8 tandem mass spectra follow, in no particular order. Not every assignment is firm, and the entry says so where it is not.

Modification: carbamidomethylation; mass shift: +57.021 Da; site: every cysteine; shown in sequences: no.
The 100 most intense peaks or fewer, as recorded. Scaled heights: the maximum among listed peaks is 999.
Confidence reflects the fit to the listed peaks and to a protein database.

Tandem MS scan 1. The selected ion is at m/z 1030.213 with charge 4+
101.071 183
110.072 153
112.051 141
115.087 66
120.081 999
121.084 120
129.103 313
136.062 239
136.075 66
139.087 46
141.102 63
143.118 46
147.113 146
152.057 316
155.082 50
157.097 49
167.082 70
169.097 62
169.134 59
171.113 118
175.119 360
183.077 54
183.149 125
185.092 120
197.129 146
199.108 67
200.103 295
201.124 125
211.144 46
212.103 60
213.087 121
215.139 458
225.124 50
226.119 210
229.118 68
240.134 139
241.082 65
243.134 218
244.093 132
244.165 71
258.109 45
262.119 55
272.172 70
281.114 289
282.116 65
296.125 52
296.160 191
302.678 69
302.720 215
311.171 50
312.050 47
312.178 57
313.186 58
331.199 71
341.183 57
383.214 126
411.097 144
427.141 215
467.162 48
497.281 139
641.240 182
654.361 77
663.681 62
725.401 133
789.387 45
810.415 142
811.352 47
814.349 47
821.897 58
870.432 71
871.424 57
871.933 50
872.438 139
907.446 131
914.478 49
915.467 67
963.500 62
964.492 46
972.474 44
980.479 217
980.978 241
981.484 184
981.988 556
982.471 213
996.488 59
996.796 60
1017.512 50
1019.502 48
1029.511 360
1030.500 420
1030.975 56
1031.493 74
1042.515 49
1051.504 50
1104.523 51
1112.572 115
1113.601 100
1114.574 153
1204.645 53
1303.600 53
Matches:
1. EIAQPTGDKTAAQFSVS[Phospho]PSTFQS[Phospho]PISSSSFM[Oxidation]ASALAHR isolated at M+2 [0.15]
2. EIAQPTGDKTAAQFS[Phospho]VS[Phospho]PSTFQSPISSSSFM[Oxidation]ASALAHR isolated at M+2 [0.05]
3. EIAQPTGDKTAAQ[Deamidated]FS[Phospho]VS[Phospho]PSTFQSPISSSSFM[Oxidation]ASALAHR isolated at M+1 [0.05]
4. EIAQPTGDKTAAQFS[Phospho]VS[Phospho]PSTFQ[Deamidated]SPISSSSFM[Oxidation]ASALAHR isolated at M+1 [0.05]
Observed mass: 4116.823 Da (M+2 peak)
Peak identities, taking the likeliest candidate:
immonium Q 101.071
immonium H 110.072
immonium F 120.081
immonium F isotope 121.084
y1 175.119
a2 215.139
b2-H2O 225.124
b2 243.134
b3-H2O 296.160
y2 312.178
internal-IAQ 313.186
y3 383.214
y6 654.361
y7 725.401
y15++ 789.387
y8 872.438
y9 1019.502
b11 1112.572

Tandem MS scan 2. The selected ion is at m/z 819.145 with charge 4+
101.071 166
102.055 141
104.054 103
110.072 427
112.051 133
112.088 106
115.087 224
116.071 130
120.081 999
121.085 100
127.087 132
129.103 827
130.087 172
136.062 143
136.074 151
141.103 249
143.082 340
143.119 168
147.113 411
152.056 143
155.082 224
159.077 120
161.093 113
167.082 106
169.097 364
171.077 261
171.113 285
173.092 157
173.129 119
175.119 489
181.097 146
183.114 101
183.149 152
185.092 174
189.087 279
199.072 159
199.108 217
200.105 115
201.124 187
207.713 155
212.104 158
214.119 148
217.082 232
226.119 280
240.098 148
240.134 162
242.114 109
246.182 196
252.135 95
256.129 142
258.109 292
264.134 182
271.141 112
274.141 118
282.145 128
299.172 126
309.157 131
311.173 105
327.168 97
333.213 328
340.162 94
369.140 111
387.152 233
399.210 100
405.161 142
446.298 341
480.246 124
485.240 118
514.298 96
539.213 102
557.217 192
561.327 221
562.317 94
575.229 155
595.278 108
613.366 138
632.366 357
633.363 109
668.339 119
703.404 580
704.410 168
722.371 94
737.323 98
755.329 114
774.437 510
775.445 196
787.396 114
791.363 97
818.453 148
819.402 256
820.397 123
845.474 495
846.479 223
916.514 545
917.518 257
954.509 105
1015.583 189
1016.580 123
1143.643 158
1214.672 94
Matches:
1. STSEST[Phospho]PTPTTPAFAATATSAAGAVAAAAADLSVK isolated at M+1 [0.35]
2. STSESTPTPTT[Phospho]PAFAATATSAAGAVAAAAADLSVK isolated at M+1 [0.20]
3. STSESTPT[Phospho]PTTPAFAATATSAAGAVAAAAADLSVK isolated at M+1 [0.20]
4. STSESTPTPT[Phospho]TPAFAATATSAAGAVAAAAADLSVK isolated at M+1 [0.05]
Observed mass: 3272.551 Da (M+1 peak)
Peak identities, taking the likeliest candidate:
immonium E 102.055
immonium F 120.081
immonium F isotope 121.085
y1-H2O 129.103
y1-NH3 130.087
y1 147.113
a2 161.093
b2-H2O 171.077
b2 189.087
internal-AAG 200.105
internal-AAA 214.119
y2 246.182
internal-TAT-H2O 256.129
b3-H2O 258.109
internal-AAGA 271.141
internal-TAT 274.141
internal-AGAV 299.172
y3 333.213
b4-H2O 387.152
b4 405.161
y4 446.298
y5 561.327
b6-H3PO4 575.229
y6 632.366
y7 703.404
y7 isotope 704.410
y8 774.437
y8 isotope 775.445
y9 845.474
y9 isotope 846.479
y10 916.514
y10 isotope 917.518
y11 1015.583
y11 isotope 1016.580
y13 1143.643
y14 1214.672

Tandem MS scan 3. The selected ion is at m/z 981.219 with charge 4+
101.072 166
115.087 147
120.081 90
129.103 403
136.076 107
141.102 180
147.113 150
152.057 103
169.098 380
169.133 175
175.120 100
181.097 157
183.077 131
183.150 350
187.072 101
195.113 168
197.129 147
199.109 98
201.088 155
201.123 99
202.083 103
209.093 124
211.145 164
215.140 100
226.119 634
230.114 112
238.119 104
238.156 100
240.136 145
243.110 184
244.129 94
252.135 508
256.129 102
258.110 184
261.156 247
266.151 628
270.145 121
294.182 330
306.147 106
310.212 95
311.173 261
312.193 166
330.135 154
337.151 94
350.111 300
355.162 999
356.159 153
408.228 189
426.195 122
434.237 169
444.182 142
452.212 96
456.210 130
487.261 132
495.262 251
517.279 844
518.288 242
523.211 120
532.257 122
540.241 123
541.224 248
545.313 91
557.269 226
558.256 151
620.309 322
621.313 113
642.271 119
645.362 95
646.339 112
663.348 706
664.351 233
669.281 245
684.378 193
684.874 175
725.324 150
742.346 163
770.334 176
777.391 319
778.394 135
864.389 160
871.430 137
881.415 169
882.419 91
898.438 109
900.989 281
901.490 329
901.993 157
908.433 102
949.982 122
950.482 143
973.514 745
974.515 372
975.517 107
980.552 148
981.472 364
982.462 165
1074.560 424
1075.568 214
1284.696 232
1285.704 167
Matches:
1. SNQNLNAGVTPAADADQPQEPPAPAT[Phospho]PITPVNPASFNK isolated at M+2 [0.95]
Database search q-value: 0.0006
Taxon: Neurospora crassa
Observed mass: 3920.847 Da (M+2 peak)
Peak identities:
immonium Q 101.072
immonium F 120.081
y1-H2O 129.103
y1 147.113
b2 202.083
internal-PAS-H2O 238.119
internal-PAA 240.136
internal-NAG 243.110
y2-NH3 244.129
internal-TPA-H2O 252.135
internal-PAS 256.129
internal-AAD 258.110
y2 261.156
internal-PPA 266.151
internal-TPA 270.145
internal-PIT-H2O 294.182
internal-ASF 306.147
internal-PVN 311.173
internal-PIT 312.193
internal-PQE-H2O 337.151
internal-PAT[Phospho] 350.111
internal-PQE 355.162
y3 408.228
b4 444.182
internal-PQEP 452.212
y9++ 487.261
y4 495.262
b5-NH3 540.241
internal-PAADAD 541.224
b5 557.269
internal-PQEPPA 620.309
internal-PQEPPA isotope 621.313
y6 663.348
y6 isotope 664.351
y13-H3PO4++ 684.378
y13-H3PO4++ isotope 684.874
b7-NH3 725.324
b7 742.346
y7 777.391
y7 isotope 778.394
b9-NH3 881.415
b9-NH3 isotope 882.419
b9 898.438
y18-H3PO4++ 900.989
y18-H3PO4++ isotope 901.490
y18-H3PO4++ 2nd isotope 901.993
y18++ 949.982
y18++ isotope 950.482
y9 973.514
y9 isotope 974.515
y9 2nd isotope 975.517
y10 1074.560
y10 isotope 1075.568
y12 1284.696
y12 isotope 1285.704

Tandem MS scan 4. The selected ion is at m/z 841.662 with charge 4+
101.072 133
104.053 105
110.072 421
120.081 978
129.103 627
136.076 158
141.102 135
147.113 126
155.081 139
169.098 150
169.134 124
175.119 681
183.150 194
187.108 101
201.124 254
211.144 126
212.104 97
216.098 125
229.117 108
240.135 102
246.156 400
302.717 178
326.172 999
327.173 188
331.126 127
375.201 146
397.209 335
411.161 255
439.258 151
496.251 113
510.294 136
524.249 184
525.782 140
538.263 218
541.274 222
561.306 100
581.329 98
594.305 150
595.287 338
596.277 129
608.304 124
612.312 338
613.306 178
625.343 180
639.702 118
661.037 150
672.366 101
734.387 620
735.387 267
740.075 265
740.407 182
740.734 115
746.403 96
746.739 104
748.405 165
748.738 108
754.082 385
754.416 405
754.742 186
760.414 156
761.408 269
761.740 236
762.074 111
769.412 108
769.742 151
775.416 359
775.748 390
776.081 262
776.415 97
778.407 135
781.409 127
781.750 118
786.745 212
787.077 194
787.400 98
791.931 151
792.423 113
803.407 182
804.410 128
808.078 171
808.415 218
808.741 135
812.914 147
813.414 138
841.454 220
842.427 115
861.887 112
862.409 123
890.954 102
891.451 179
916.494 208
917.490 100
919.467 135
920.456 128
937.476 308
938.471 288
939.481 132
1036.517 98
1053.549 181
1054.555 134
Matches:
1. QQNGIAPLDLAAGSFGVSQDLQHLS[Phospho]PVYEAR isolated at M+2 [0.99]
Taxon: Neurospora crassa
Observed mass: 3362.619 Da (M+2 peak)
Peak identities:
a1 101.072
immonium H 110.072
immonium F 120.081
immonium Y 136.076
y1 175.119
internal-AGS 216.098
y2 246.156
internal-PLD 326.172
internal-PLD isotope 327.173
internal-SQD 331.126
y3 375.201
internal-APLD 397.209
b4-NH3 411.161
internal-PLDL 439.258
internal-PLDLA 510.294
b5-NH3 524.249
y4 538.263
b5 541.274
internal-PLDLAA 581.329
b6-H2O 594.305
b6-NH3 595.287
b6 612.312
y6 734.387
y6 isotope 735.387
y7-H3PO4 803.407
y7-H3PO4 isotope 804.410
y14-H3PO4++ 812.914
y14-H3PO4++ isotope 813.414
y14++ 861.887
y16-H3PO4++ 890.954
y16-H3PO4++ isotope 891.451
y8-H3PO4 916.494
y8-H3PO4 isotope 917.490
b9-H2O 919.467
b9-NH3 920.456
b9 937.476
b9 isotope 938.471
b9 2nd isotope 939.481
y19-H3PO4++ 1036.517
y9-H3PO4 1053.549
y9-H3PO4 isotope 1054.555

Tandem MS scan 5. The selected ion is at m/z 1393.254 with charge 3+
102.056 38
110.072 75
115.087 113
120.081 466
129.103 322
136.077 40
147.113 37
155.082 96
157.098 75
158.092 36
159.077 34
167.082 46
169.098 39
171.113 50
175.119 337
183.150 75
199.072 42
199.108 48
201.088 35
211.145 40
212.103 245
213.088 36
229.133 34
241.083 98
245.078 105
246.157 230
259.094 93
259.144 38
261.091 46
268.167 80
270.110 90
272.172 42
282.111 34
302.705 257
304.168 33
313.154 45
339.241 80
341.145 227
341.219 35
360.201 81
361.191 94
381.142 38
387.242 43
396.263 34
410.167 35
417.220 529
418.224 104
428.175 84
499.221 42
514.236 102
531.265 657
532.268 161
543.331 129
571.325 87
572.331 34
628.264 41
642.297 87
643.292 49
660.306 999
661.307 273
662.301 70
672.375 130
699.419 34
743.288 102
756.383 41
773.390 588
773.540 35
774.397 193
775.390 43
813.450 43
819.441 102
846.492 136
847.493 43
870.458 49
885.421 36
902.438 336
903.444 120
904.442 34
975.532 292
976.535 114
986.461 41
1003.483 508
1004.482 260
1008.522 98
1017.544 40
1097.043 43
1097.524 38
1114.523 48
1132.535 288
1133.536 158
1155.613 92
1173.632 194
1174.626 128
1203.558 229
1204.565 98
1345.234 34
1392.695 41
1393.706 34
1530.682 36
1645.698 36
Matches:
1. GVFGPLKFEPTPNESAEDMEEEDES[Phospho]EAETEIENGNAR isolated at M+1 [0.85]
2. GVFGPLKFEPTPNES[Phospho]AEDMEEEDESEAETEIENGNAR isolated at M+1 [0.10]
Taxon: Neurospora crassa
Observed mass: 4176.740 Da (M+1 peak)
Peak identities, taking the likeliest candidate:
immonium E 102.056
immonium F 120.081
a2 129.103
internal-GP 155.082
b2 157.098
y1-NH3 158.092
internal-SA 159.077
internal-PT-CO 171.113
y1 175.119
internal-PL-CO 183.150
internal-PT 199.108
internal-AE 201.088
internal-PL 211.145
internal-PN 212.103
y2-NH3 229.133
internal-EE-H2O 241.083
internal-ED 245.078
y2 246.157
internal-EE 259.094
internal-ME 261.091
internal-GPL 268.167
b3 304.168
internal-TPN 313.154
internal-PLK 339.241
internal-PNE 341.145
y3 360.201
b4 361.191
internal-GPLK 396.263
y4 417.220
y4 isotope 418.224
y5-NH3 514.236
y5 531.265
y5 isotope 532.268
a6 543.331
b6 571.325
b6 isotope 572.331
y6-H2O 642.297
y6-NH3 643.292
y6 660.306
y6 isotope 661.307
b7 699.419
y7 773.390
y7 isotope 774.397
b8 846.492
b8 isotope 847.493
y8-NH3 885.421
y8 902.438
y8 isotope 903.444
y8 2nd isotope 904.442
b9 975.532
b9 isotope 976.535
y9-NH3 986.461
y9 1003.483
y9 isotope 1004.482
y10-H2O 1114.523
y10 1132.535
y10 isotope 1133.536
b11-H2O 1155.613
b11 1173.632
b11 isotope 1174.626
y11 1203.558
y11 isotope 1204.565
y14-H3PO4 1530.682
y15-H3PO4 1645.698

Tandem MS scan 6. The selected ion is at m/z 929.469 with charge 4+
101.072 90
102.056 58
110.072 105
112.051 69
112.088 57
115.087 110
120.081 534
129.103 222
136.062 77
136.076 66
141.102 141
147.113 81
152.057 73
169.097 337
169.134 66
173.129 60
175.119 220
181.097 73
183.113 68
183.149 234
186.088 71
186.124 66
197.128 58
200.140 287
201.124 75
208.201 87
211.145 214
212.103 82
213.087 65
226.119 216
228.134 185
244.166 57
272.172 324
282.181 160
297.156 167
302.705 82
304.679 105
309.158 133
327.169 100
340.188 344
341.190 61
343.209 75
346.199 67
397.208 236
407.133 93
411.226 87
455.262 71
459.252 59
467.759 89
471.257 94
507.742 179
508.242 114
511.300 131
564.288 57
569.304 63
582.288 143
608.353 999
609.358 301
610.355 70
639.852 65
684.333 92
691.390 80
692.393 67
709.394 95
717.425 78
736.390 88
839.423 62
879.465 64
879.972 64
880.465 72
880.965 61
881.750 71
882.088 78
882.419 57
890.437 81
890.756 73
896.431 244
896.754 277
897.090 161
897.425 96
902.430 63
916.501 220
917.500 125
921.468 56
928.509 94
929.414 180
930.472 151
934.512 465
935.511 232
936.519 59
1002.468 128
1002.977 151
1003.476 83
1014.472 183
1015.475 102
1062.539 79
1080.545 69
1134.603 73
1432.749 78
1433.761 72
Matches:
1. NLSLGQQHTTPALAPLEPALDGQFSLPQT[Phospho]PPAAPR isolated at M+1 [0.50]
2. NLSLGQQHTTPALAPLEPALDGQFS[Phospho]LPQTPPAAPR isolated at M+1 [0.20]
3. NLSLGQQHTTPALAPLEPALDGQ[Deamidated]FS[Phospho]LPQTPPAAPR [0.15]
Taxon: Neurospora crassa
Observed mass: 3713.847 Da (M+1 peak)
Peak identities, taking the likeliest candidate:
immonium Q 101.072
immonium E 102.056
immonium H 110.072
immonium R-NH3 112.088
immonium F 120.081
y1 175.119
a2 200.140
b2 228.134
y2 272.172
internal-PAL 282.181
b3-H2O 297.156
y6++ 304.679
internal-PLE 340.188
internal-PLE isotope 341.190
y3 343.209
y7-H3PO4++ 346.199
internal-PALD 397.208
internal-PQT[Phospho] 407.133
b4-NH3 411.226
y9++ 507.742
y9++ isotope 508.242
y5 511.300
y10++ 564.288
internal-PALDGQ 582.288
y6 608.353
y6 isotope 609.358
y7-H3PO4 691.390
y7-H3PO4 isotope 692.393
y9-H3PO4 916.501
y9-H3PO4 isotope 917.500
y9 1014.472
y9 isotope 1015.475
b10-H2O 1062.539
b10 1080.545
b14 1432.749
b14 isotope 1433.761

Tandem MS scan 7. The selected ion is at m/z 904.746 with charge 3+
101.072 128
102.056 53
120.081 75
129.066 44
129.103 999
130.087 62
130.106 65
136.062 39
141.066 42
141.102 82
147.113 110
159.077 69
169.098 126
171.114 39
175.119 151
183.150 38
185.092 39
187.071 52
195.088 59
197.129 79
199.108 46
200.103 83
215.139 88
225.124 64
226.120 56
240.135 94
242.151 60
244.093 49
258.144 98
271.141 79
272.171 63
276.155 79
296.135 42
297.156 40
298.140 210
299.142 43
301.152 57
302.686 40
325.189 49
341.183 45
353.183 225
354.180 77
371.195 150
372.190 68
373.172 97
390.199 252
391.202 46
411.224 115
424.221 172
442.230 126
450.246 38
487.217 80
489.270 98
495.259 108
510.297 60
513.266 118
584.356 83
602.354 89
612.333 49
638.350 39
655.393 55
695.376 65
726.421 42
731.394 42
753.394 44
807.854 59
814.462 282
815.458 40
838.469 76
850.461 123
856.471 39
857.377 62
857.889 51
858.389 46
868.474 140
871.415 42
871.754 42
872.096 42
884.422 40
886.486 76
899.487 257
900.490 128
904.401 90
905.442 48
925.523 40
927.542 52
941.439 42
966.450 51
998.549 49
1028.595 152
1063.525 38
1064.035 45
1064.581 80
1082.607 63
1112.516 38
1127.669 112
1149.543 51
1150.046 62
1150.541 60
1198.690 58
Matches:
1. GEKGDSSAGSRPDSAT[Phospho]EVPAELVNEK isolated at M+2 [0.30]
2. GEKGDSSAGSRPDS[Phospho]ATEVPAELVNEK isolated at M+2 [0.25]
3. GEKGDS[Phospho]SAGSRPDSATEVPAELVNEK isolated at M+2 [0.10]
4. GEKGDSS[Phospho]AGSRPDSATEVPAELVNEK isolated at M+2 [0.10]
Observed mass: 2711.216 Da (M+2 peak)
Peak identities, taking the likeliest candidate:
immonium E 102.056
y1-H2O 129.103
y1-NH3 130.087
y1-H2O isotope 130.106
y1 147.113
a2 159.077
b2 187.071
y2-H2O 258.144
y2 276.155
b3-H2O 297.156
b3-NH3 298.140
b3-NH3 isotope 299.142
internal-KGD 301.152
b4-H2O 354.180
b4 372.190
y3-NH3 373.172
y3 390.199
y3 isotope 391.202
internal-PAEL 411.224
y8++ 450.246
b5 487.217
y4 489.270
internal-PAELV 510.297
y5 602.354
y6 731.394
b17-H3PO4++ 807.854
b18-H3PO4++ 857.377
prec-H3PO4+++ 871.415
prec-H3PO4+++ isotope 871.754
prec-H3PO4+++ 2nd isotope 872.096
y8 899.487
y8 isotope 900.490
b20-H3PO4++ 941.439
y9 998.549
y21-H3PO4++ 1063.525
y21-H3PO4++ isotope 1064.035
y21++ 1112.516
y23-H3PO4++ 1149.543
y23-H3PO4++ isotope 1150.046
y23-H3PO4++ 2nd isotope 1150.541

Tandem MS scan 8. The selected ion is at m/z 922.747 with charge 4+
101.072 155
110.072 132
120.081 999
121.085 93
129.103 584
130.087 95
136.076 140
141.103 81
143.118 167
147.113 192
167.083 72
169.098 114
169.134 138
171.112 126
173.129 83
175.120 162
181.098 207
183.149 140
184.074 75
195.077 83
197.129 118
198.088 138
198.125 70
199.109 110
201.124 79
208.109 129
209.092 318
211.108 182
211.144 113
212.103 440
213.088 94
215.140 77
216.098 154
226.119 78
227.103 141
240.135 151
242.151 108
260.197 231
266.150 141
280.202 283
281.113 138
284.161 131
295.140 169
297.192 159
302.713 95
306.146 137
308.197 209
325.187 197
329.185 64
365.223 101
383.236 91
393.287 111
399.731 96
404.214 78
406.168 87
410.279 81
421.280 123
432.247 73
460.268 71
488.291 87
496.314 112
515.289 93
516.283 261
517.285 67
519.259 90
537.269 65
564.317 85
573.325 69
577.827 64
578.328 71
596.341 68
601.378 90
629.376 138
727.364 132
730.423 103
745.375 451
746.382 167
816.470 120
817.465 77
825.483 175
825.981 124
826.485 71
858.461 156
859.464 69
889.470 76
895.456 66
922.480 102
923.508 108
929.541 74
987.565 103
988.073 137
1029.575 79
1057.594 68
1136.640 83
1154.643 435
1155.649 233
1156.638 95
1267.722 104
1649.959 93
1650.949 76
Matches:
1. QPPPLITSLQSAGLET[Phospho]PNLPVSVLPAKLPSEGDLK isolated at M+1 [0.45]
2. QPPPLITSLQS[Phospho]AGLETPNLPVSVLPAKLPSEGDLK isolated at M+1 [0.25]
3. QPPPLITSLQSAGLET[Phospho]PN[Deamidated]LPVSVLPAKLPSEGDLK [0.10]
Taxon: Neurospora crassa
Observed mass: 3686.959 Da (M+1 peak)
Peak identities, taking the likeliest candidate:
a1 101.072
y1-H2O 129.103
y1-NH3 130.087
y1 147.113
internal-SAG-H2O 198.088
a2 198.125
b2-H2O 208.109
b2-NH3 209.092
internal-SAG 216.098
b2 226.119
internal-AGL 242.151
y2 260.197
internal-PVS-H2O 266.150
internal-PVS 284.161
internal-PAK 297.192
b3-NH3 306.146
internal-PPL 308.197
internal-PNL 325.187
internal-SLQ 329.185
internal-LPAK 410.279
internal-PPLI 421.280
y4 432.247
internal-PVSVL 496.314
b5-NH3 516.283
b5-NH3 isotope 517.285
y11++ 577.827
y11++ isotope 578.328
b6-NH3 629.376
y7-H2O 727.364
b7-NH3 730.423
y7 745.375
y7 isotope 746.382
b8-H2O 816.470
y16++ 825.483
y16++ isotope 825.981
y16++ 2nd isotope 826.485
y8 858.461
y8 isotope 859.464
b9-H2O 929.541
y19++ 987.565
y19++ isotope 988.073
y10 1057.594
y11-H2O 1136.640
y11 1154.643
y11 isotope 1155.649
y12 1267.722
y16 1649.959
y16 isotope 1650.949

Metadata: Sampled organism(s): Neurospora crassa. The peptides result from digestion with trypsin. For these measurements the instrument was Q Exactive.